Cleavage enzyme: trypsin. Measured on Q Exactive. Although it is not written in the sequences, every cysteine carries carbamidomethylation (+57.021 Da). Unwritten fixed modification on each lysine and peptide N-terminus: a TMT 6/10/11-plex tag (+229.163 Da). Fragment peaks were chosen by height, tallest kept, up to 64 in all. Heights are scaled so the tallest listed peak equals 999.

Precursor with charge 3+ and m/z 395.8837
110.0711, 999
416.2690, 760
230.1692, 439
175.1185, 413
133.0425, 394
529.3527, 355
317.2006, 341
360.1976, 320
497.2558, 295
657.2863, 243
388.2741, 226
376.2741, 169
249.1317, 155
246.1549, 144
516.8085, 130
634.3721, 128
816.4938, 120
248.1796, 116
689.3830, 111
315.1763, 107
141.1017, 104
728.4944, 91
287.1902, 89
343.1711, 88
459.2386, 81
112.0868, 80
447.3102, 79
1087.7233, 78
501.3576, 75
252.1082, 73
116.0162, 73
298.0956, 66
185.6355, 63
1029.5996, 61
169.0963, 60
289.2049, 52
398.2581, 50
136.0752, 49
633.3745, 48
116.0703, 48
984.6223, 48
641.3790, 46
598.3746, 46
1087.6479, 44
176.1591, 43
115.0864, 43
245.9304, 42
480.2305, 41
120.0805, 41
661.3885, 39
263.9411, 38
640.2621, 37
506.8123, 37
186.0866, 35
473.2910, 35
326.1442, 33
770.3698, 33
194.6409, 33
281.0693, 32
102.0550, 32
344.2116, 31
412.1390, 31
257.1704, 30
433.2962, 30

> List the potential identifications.
SVICHNAR (99%)

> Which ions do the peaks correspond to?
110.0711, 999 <Imm-H>
416.2690, 760 <b2>
230.1692, 439 <tag ion>
175.1185, 413 <y1>
133.0425, 394 <Imm-C(cam)>
529.3527, 355 <b3>
317.2006, 341 <b1>
360.1976, 320 <y3>
497.2558, 295 <y4>
657.2863, 243 <y5>
388.2741, 226 <a2>
376.2741, 169 <?>
249.1317, 155 <y4^2>
246.1549, 144 <y2>
516.8085, 130 <?>
634.3721, 128 <?>
816.4938, 120 <?>
248.1796, 116 <?>
689.3830, 111 <b4>
315.1763, 107 <?>
141.1017, 104 <?>
728.4944, 91 <?>
287.1902, 89 <?>
343.1711, 88 <y3-NH3>
459.2386, 81 <?>
112.0868, 80 <Imm-R-NH3>
447.3102, 79 <?>
1087.7233, 78 <?>
501.3576, 75 <a3>
252.1082, 73 <internal HN>
116.0162, 73 <?>
298.0956, 66 <internal CH>
185.6355, 63 <?>
1029.5996, 61 <?>
169.0963, 60 <?>
289.2049, 52 <a1>
398.2581, 50 <b2-H2O>
136.0752, 49 <?>
633.3745, 48 <?>
116.0703, 48 <?>
984.6223, 48 <?>
641.3790, 46 <?>
598.3746, 46 <?>
1087.6479, 44 <?>
176.1591, 43 <?>
115.0864, 43 <?>
245.9304, 42 <?>
480.2305, 41 <y4-NH3>
120.0805, 41 <?>
661.3885, 39 <a4>
263.9411, 38 <?>
640.2621, 37 <y5-NH3>
506.8123, 37 <?>
186.0866, 35 <internal NA>
473.2910, 35 <?>
326.1442, 33 <?>
770.3698, 33 <y6>
194.6409, 33 <?>
281.0693, 32 <?>
102.0550, 32 <?>
344.2116, 31 <?>
412.1390, 31 <internal CHN>
257.1704, 30 <?>
433.2962, 30 <?>

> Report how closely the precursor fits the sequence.
We calculate m/z 395.8835, so the error is +0.5 ppm.